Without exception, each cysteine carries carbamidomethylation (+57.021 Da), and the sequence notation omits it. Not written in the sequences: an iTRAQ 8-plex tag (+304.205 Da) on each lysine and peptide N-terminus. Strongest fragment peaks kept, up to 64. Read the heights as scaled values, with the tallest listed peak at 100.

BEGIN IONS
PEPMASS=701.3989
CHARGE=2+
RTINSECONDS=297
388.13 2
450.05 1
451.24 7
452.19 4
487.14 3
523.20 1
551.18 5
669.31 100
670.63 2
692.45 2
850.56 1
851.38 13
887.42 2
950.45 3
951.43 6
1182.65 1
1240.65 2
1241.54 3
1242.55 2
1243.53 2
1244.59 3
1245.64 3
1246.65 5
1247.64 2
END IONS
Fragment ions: y1 = 451.24, y5 = 851.38, y6 = 950.45, b1 = 452.19, b2 = 551.18, b6 = 951.43, a2 = 523.20
Possible identities:
1) M[Oxidation]VPTSDK: medium, 80%
2) M[Oxidation]VAEAEK: very low, 15%
Observed mass: 1400.783 Da

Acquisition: Source species: Saccharomyces cerevisiae. The proteins were cleaved with trypsin. The technique used to fragment the peptides was CID. Fragment tolerance: 0.5 m/z.